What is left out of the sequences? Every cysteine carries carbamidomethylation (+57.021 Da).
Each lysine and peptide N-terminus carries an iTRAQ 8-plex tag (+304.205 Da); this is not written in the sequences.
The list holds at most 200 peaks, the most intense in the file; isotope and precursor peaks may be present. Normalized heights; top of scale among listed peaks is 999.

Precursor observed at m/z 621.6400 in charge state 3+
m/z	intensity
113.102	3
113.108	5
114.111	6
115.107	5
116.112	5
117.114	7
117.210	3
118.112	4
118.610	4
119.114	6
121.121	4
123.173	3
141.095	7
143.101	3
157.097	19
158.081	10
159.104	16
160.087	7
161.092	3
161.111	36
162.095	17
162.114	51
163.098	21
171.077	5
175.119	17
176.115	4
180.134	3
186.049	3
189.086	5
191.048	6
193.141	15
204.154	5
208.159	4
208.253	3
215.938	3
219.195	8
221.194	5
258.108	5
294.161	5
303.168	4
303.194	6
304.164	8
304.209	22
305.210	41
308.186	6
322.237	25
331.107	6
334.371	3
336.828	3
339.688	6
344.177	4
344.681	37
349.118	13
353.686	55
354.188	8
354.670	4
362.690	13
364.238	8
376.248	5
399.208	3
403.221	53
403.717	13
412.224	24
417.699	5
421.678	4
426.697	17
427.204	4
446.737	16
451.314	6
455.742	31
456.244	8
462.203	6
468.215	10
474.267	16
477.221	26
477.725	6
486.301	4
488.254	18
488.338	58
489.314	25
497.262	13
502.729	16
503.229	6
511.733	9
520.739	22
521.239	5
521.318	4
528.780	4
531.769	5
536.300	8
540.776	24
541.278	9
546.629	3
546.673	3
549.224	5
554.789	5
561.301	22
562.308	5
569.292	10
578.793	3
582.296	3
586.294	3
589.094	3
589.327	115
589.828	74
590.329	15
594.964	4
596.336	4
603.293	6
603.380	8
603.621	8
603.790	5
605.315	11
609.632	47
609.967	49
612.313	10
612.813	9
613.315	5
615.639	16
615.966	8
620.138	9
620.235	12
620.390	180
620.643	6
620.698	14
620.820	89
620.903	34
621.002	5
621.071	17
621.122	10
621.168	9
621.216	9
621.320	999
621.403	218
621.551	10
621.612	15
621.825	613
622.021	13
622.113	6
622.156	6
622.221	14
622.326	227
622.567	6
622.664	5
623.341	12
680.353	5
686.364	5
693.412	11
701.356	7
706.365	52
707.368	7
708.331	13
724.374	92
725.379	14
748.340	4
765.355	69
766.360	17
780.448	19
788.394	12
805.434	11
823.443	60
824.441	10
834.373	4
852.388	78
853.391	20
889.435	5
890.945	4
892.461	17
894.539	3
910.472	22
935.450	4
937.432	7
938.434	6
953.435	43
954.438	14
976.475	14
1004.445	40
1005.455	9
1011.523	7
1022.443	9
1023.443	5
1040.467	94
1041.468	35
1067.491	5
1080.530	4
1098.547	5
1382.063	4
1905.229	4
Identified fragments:
175.119 → y1
304.164 → y2
474.267 → y4
561.301 → y5
708.331 → y6
354.670 → y6^2
765.355 → y7
852.388 → y8
426.697 → y8^2
953.435 → y9
477.221 → y9^2
1040.467 → y10
520.739 → y10^2
536.300 → b3
724.374 → b5
823.443 → b6
910.472 → b7
1011.523 → b8
1098.547 → b9
701.356 → y7-CH4SO
748.340 → y7-NH3
788.394 → y8-CH4SO
834.373 → y8-H2O
417.699 → y8-H2O^2
889.435 → y9-CH4SO
468.215 → y9-H2O^2
976.475 → y10-CH4SO
1022.443 → y10-H2O
511.733 → y10-H2O^2
605.315 → b4-H2O
706.365 → b5-H2O
805.434 → b6-H2O
892.461 → b7-H2O
1080.530 → b9-H2O
615.639 → p-H2O^3
615.966 → p-NH3^3
161.092 → int ST-CO
171.077 → int ST-H2O
189.086 → int ST
349.118 → int GM[Oxidation]SG
305.210 → cleaved tag
113.102 → reporter ion
113.108 → reporter ion
114.111 → reporter ion
115.107 → reporter ion
116.112 → reporter ion
117.114 → reporter ion
118.112 → reporter ion
119.114 → reporter ion
121.121 → reporter ion
477.725 → y9^2 13C
521.239 → y10^2 13C
562.308 → y5 13C
707.368 → b5-H2O 13C
725.379 → b5 13C
766.360 → y7 13C
824.441 → b6 13C
853.391 → y8 13C
954.438 → y9 13C
1023.443 → y10-H2O 13C
1041.468 → y10 13C
Candidates, best first: {"SGSSTVSTSGM[Oxidation]SGLER": "99%"}
PTMs: oxidation on M11 | Calculated monoisotopic mass: 1861.8994 Da | Mass error: -0.7 ppm | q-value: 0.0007 | Protein's organism: Phaeodactylum tricornutum | Precursor neutral mass: 1861.898 Da

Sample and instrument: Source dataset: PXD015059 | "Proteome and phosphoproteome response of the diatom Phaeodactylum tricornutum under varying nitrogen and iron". Taxonomy: Phaeodactylum tricornutum. The digest was prepared with trypsin. Acquisition was done on LTQ Orbitrap Velos.